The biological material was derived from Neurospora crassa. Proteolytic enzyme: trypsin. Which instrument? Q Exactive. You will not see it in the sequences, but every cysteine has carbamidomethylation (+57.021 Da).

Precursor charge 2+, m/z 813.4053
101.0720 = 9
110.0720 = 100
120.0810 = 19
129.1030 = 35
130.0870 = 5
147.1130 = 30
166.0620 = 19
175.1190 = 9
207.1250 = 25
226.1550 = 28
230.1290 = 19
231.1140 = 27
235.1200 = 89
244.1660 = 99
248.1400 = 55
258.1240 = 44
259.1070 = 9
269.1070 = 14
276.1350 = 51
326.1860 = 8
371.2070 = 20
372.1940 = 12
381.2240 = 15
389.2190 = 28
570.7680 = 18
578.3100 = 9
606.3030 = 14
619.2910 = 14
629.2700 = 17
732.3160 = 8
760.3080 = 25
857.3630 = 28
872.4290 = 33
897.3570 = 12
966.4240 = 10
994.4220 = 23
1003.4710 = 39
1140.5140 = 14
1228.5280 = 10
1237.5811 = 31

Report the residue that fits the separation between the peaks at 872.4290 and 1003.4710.
With a residue mass of 131.0405, methionine (M) matches the gap of 131.0420.

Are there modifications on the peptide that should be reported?
No modification to report.

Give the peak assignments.
110.07 (immonium H), 244.17 (y2), 235.12 (internal-PH), 248.14 (a2), 276.14 (b2), 258.12 (b2-H2O), 1003.47 (y9), 129.10 (y1-H2O), 872.43 (y8), 1237.58 (y11), 147.11 (y1), 389.22 (b3), 226.16 (y2-H2O), 207.13 (internal-PH-CO), 371.21 (b3-H2O), 120.08 (immonium F), 570.77 (y10²⁺), 381.22 (y3), 606.30 (b5-NH3), 619.29 (y11²⁺), 269.11 (internal-HM), 372.19 (b3-NH3), 259.11 (b2-NH3), 101.07 (a1), 130.09 (y1-NH3)

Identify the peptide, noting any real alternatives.
QFLPHMSAGFEHPK
P(correct): 90%

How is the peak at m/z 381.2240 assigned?
Peak m/z 381.2240 -> y3: the last 3 residues (HPK), charge 1+.

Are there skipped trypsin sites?
Zero.

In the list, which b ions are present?
b2 and b3.

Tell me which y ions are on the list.
y1, y2, y3, y8, y9, y10 and y11.